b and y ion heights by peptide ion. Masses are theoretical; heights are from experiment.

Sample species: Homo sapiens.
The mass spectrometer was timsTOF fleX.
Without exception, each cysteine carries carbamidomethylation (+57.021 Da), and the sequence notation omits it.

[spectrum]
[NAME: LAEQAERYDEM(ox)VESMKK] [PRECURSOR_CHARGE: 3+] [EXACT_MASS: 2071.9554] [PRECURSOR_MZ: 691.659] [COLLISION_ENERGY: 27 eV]
n m/z rel_int annotation
1 406.248 29 y3
2 513.267 27 b5
3 538.754 46 b9++
4 603.275 27 b10++
5 716.334 32 y11++
6 726.327 48 b12++
7 780.855 52 y12++
8 816.374 46 y13++
9 834.365 22 b14++
10 880.403 14 y14++
11 944.924 100 y15++
12 980.443 36 y16++
13 997.469 11 y8

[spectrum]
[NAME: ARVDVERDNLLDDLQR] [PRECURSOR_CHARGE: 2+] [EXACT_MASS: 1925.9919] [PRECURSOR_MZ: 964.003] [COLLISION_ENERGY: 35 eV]
n m/z rel_int annotation
1 416.262 60 y3
2 442.241 88 b4
3 531.289 100 y4
4 670.352 24 b6
5 941.480 48 b8
6 986.527 50 y8
7 1101.553 44 y9

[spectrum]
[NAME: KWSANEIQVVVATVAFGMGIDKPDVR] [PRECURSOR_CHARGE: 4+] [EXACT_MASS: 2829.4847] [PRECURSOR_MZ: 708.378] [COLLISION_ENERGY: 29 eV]
n m/z rel_int annotation
1 617.816 100 y11++
2 713.888 50 b13++
3 716.336 19 b6
4 763.422 45 b14++
5 788.911 58 y15++
6 798.941 48 b15++
7 829.420 23 b7
8 887.980 51 y17++
9 899.495 21 y8
10 957.479 41 b8
11 1056.547 30 b9
12 1404.730 6 y13

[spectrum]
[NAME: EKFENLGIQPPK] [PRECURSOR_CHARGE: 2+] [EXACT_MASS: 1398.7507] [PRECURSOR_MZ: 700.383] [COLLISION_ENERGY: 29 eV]
n m/z rel_int annotation
1 244.166 93 y2
2 341.218 80 y3
3 582.361 61 y5
4 639.382 100 y6
5 761.383 13 b6
6 995.552 72 y9
7 1156.600 13 b10

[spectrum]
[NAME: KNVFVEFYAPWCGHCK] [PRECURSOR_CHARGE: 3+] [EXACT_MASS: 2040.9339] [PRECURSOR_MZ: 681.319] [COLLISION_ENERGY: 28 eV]
n m/z rel_int annotation
1 307.143 35 y2
2 342.214 22 b3
3 424.171 13 y6++
4 432.734 25 b7++
5 444.202 18 y3
6 472.697 55 y7++
7 489.282 15 b4
8 501.224 15 y4
9 508.215 30 y8++
10 514.266 23 b8++
11 588.350 34 b5
12 598.311 27 b10++
13 661.254 23 y5
14 663.281 21 y10++
15 691.351 24 b11++
16 717.393 33 b6
17 847.334 21 y6
18 864.461 30 b7
19 944.387 100 y7
20 957.427 24 y15++
21 1015.424 14 y8
22 1027.525 28 b8
23 1098.562 17 b9
24 1178.487 10 y9
25 1195.615 23 b10

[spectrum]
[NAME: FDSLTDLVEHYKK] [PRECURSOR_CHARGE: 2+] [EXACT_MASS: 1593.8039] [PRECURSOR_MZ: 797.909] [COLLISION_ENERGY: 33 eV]
n m/z rel_int annotation
1 263.103 100 b2
2 275.208 89 y2
3 350.135 18 b3
4 704.373 60 y5
5 803.441 81 y6
6 916.525 42 y7
7 1132.600 53 y9
8 1320.611 60 b11
9 1332.716 15 y11

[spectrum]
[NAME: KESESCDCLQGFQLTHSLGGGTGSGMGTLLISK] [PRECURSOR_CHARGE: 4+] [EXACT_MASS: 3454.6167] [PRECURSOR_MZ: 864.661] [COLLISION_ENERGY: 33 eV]
n m/z rel_int annotation
1 347.229 51 y3
2 460.268 69 y9++
3 460.313 6 y4
4 503.784 47 y10++
5 532.294 100 y11++
6 561.251 29 b5
7 573.397 51 y5
8 582.818 15 y12++
9 611.329 50 y13++
10 619.245 53 b10++
11 639.840 47 y14++
12 668.350 37 y15++
13 674.445 91 y6
14 721.282 36 b6
15 731.466 68 y7
16 785.319 30 b13++
17 841.861 44 b14++
18 862.507 39 y8
19 919.528 47 y9
20 996.340 11 b8
21 1006.560 6 y10
22 1060.972 45 b18++
23 1063.582 15 y11
24 1110.078 35 y23++
25 1117.994 44 b20++
26 1146.505 23 b21++
27 1164.629 12 y12
28 1174.107 23 y24++
29 1221.651 23 y13
30 1225.539 12 b23++
31 1237.482 30 b10
32 1294.504 16 b11
33 1297.566 32 b25++
34 1442.121 29 b28++
35 1556.231 26 y30++

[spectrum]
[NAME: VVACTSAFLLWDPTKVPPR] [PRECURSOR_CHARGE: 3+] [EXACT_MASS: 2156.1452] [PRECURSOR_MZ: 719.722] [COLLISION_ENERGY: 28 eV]
n m/z rel_int annotation
1 270.181 73 b3
2 369.224 52 y3
3 430.212 34 b4
4 604.843 79 y10++
5 734.919 9 y12++
6 770.438 68 y13++
7 813.954 62 y14++
8 845.437 65 b15++
9 864.478 95 y15++
10 909.515 73 y8
11 944.493 17 y16++
12 980.011 100 y17++
13 1029.546 43 y18++
14 1095.595 39 y9

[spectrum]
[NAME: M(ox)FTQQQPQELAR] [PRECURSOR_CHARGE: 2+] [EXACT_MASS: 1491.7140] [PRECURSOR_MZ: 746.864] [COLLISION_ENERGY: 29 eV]
n m/z rel_int annotation
1 524.217 100 b4
2 616.341 62 y5
3 713.394 68 y6
4 780.335 61 b6
5 841.453 72 y7
6 877.387 44 b7
7 969.511 76 y8
8 1097.570 14 y9

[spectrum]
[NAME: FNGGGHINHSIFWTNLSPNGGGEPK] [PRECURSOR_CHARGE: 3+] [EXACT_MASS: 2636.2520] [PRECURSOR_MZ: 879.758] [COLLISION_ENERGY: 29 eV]
n m/z rel_int annotation
1 244.166 36 y2
2 378.188 71 y8++
3 487.251 31 y5
4 511.234 62 b10++
5 544.273 43 y6
6 641.310 100 b12++
7 678.831 70 y13++
8 734.349 60 b13++
9 752.365 76 y14++
10 755.368 69 y8
11 784.873 74 b14++
12 841.895 52 b15++
13 842.400 88 y9
14 898.437 67 b16++
15 934.428 33 b9
16 941.953 55 b17++
17 955.484 18 y10
18 1069.527 34 y11
19 1133.033 51 b22++
20 1134.544 51 b11
21 1170.575 45 y12
22 1197.554 58 b23++
23 1356.654 8 y13
24 1503.723 31 y14

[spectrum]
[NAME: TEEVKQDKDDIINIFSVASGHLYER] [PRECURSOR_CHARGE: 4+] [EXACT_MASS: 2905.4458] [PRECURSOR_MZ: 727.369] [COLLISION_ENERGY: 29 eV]
n m/z rel_int annotation
1 231.098 28 b2
2 360.140 28 b3
3 387.698 21 y6++
4 415.698 27 b7++
5 431.214 14 y7++
6 459.209 20 b4
7 466.733 20 y8++
8 467.225 16 y3
9 516.267 33 y9++
10 537.259 36 b9++
11 559.783 33 y10++
12 580.309 16 y4
13 587.304 10 b5
14 594.773 75 b10++
15 633.317 70 y11++
16 651.315 40 b11++
17 689.859 21 y12++
18 707.857 63 b12++
19 715.362 29 b6
20 717.368 10 y5
21 746.881 26 y13++
22 764.878 37 b13++
23 774.389 19 y6
24 803.423 51 y14++
25 821.420 27 b14++
26 830.389 13 b7
27 859.965 21 y15++
28 861.421 100 y7
29 894.954 24 b15++
30 917.478 38 y16++
31 932.458 21 y8
32 938.470 8 b16++
33 974.992 18 y17++
34 988.005 23 b17++
35 1023.523 16 b18++
36 1031.527 8 y9
37 1039.039 20 y18++
38 1095.550 14 b20++
39 1118.559 25 y10
40 1188.538 13 b10
41 1265.627 10 y11

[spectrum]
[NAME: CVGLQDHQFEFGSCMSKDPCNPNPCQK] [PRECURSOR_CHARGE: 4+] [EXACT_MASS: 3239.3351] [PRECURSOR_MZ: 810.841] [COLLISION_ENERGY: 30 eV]
n m/z rel_int annotation
1 429.200 100 y7++
2 532.255 38 y4
3 607.767 66 b10++
4 646.298 8 y5
5 673.297 32 b6
6 709.812 76 b12++
7 753.328 57 b13++
8 868.355 86 y14++
9 940.381 33 y16++
10 1249.503 90 b21++